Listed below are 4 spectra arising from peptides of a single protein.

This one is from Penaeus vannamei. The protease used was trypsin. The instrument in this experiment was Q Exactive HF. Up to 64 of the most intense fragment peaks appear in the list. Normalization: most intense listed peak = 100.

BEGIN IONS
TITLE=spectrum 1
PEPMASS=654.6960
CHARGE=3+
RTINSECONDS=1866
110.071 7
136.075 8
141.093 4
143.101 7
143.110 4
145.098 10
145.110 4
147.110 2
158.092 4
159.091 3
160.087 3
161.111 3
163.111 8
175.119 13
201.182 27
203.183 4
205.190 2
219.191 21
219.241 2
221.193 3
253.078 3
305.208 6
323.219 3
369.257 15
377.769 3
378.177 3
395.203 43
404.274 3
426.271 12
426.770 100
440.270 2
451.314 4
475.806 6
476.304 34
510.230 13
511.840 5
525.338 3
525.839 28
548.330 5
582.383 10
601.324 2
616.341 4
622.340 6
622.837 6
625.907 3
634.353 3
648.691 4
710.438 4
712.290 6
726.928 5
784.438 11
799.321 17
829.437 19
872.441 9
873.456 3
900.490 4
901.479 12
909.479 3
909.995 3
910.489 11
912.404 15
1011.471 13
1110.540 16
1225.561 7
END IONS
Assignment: (itraq8)-K(itraq8)DVVLSSDDYGR
Estimated probability: 99%
Fragment assignments:
| m/z | ion |
|---|---|
| 426.770 | b2++ |
| 395.203 | y3 |
| 476.304 | b3++ |
| 525.839 | b4++ |
| 799.321 | y7 |
| 1110.540 | y10 |
| 912.404 | y8 |
| 369.257 | b1++ |
| 510.230 | y4 |
| 175.119 | y1 |
| 1011.471 | y9 |
| 784.438 | b9++ |
| 582.383 | b5++ |
| 136.075 | imm(Y) |
| 1225.561 | y11 |
| 712.290 | y6 |
| 726.928 | b8++ |
| 158.092 | y1-NH3 |
| 648.691 | prec-H2O+++ |
| 378.177 | y3-NH3 |

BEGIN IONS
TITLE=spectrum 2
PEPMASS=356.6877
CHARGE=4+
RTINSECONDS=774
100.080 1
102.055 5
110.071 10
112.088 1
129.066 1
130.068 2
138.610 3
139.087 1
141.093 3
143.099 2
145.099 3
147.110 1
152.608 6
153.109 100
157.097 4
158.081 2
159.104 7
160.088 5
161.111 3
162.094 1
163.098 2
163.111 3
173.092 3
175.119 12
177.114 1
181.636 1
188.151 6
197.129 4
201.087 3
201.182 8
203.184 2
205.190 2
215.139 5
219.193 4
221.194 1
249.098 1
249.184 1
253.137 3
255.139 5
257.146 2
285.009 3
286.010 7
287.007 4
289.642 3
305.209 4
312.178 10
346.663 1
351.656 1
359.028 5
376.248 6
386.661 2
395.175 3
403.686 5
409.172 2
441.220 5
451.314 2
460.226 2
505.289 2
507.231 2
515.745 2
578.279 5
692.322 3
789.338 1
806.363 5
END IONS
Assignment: (itraq8)-AEINNHEHR
Estimated probability: 99%
Fragment assignments:
| m/z | ion |
|---|---|
| 175.119 | y1 |
| 312.178 | y2 |
| 110.071 | imm(H) |
| 376.248 | b1 |
| 441.220 | y3 |
| 102.055 | imm(E) |
| 578.279 | y4 |
| 403.686 | y6++ |
| 806.363 | y6 |
| 395.175 | y6-NH3++ |
| 692.322 | y5 |
| 289.642 | y4++ |
| 515.745 | y8-H2O++ |
| 505.289 | b2 |
| 460.226 | y7++ |
| 789.338 | y6-NH3 |
| 112.088 | imm(R-NH3) |
| 346.663 | y5++ |

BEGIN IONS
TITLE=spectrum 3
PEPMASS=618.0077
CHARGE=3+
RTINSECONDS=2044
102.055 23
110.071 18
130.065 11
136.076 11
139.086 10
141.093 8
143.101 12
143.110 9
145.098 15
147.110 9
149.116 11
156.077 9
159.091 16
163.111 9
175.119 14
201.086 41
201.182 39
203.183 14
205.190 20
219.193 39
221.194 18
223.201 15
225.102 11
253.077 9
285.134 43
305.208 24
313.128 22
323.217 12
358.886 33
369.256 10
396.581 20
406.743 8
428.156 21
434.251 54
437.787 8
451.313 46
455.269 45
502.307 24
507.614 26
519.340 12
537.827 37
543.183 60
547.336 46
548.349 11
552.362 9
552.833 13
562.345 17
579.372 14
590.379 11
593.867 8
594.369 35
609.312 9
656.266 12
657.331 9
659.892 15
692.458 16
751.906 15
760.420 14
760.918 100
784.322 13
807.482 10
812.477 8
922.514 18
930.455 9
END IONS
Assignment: (itraq8)-K(itraq8)HEALMSDLEA
Estimated probability: 99%
Fragment assignments:
| m/z | ion |
|---|---|
| 760.918 | b8++ |
| 201.086 | y2-H2O |
| 537.827 | b4++ |
| 594.369 | b5++ |
| 502.307 | b3++ |
| 102.055 | imm(E) |
| 110.071 | imm(H) |
| 659.892 | b6++ |
| 751.906 | b8-H2O++ |
| 369.256 | b1++ |
| 437.787 | b2++ |

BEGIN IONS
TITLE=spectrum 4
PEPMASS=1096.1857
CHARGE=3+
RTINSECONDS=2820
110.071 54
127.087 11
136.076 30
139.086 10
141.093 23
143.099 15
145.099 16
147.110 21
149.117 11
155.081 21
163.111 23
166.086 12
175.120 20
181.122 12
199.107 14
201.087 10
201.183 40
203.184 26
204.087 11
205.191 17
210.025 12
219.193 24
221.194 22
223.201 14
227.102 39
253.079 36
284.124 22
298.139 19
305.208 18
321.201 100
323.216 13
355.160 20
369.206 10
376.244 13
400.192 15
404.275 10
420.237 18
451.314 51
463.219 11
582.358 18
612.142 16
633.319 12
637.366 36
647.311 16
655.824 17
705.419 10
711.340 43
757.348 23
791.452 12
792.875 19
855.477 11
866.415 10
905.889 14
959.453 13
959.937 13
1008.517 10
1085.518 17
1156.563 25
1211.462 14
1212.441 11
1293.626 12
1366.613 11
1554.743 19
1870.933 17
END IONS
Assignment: RQDLEDSLQAHQYFADANEAESWMK(itraq8)
Estimated probability: 99%
Fragment assignments:
| m/z | ion |
|---|---|
| 110.071 | imm(H) |
| 451.314 | y1 |
| 711.340 | b12++ |
| 136.076 | imm(Y) |
| 1156.563 | b10 |
| 757.348 | b6 |
| 792.875 | b13++ |
| 582.358 | y2 |
| 1085.518 | b9 |
| 647.311 | b11++ |
| 400.192 | b3 |
| 959.453 | b16++ |
| 1293.626 | b11 |
| 855.477 | y4 |
| 866.415 | b14++ |

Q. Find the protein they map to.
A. Spectrin alpha chain (C7M84_018870, A0A3R7LUE4).